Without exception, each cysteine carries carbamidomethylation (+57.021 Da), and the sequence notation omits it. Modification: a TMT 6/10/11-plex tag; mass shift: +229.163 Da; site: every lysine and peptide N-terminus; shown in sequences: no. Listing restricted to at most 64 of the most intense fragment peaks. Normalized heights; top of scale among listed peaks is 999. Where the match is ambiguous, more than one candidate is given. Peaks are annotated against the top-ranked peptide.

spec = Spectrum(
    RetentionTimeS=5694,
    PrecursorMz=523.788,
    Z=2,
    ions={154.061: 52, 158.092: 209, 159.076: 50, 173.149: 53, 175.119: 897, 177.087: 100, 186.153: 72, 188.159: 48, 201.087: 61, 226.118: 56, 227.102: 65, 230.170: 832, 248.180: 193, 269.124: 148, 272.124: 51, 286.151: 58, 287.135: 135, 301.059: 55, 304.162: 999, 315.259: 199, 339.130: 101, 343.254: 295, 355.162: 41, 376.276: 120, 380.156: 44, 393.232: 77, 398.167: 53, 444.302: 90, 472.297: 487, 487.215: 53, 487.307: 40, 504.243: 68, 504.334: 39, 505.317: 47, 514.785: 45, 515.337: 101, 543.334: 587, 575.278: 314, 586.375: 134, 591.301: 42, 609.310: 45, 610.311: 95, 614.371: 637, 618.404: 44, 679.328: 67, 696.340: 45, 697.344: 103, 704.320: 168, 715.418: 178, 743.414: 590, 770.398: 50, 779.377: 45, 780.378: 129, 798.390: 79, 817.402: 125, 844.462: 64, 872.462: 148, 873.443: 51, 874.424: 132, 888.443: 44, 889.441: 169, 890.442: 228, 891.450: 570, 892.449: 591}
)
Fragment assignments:
y1-17: 158.092
y1: 175.119
int(EA): 201.087
cleaved tag: 230.170
int(EAA): 272.124
y2-18: 286.151
y2-17: 287.135
y2: 304.162
a1: 315.259
b1: 343.254
a2: 444.302
b2: 472.297
y4-17: 487.215
y4: 504.243
precursor-18^2+: 514.785
a3: 515.337
b3: 543.334
y5: 575.278
a4: 586.375
b4: 614.371
y6: 704.320
a5: 715.418
b5: 743.414
a6: 844.462
b6: 872.462
Putative IDs:
1. IEAAEER - 0.75
2. LEAAEER - 0.25
The sequence fits with Ile and with Leu.
Precursor neutral mass: 1045.561 Da

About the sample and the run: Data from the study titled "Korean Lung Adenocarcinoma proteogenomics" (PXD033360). The biological source of the sample is Homo sapiens. Sample conditions: material: lung tissue; clinical group: never-smoker lung adenocarcinoma without EGFR or ALK alteration; extract: tryptic peptides, high-pH reversed-phase fraction, global proteome; fraction: 13. The sample was digested using trypsin. Fragmentation: HCD; instrument: Q Exactive.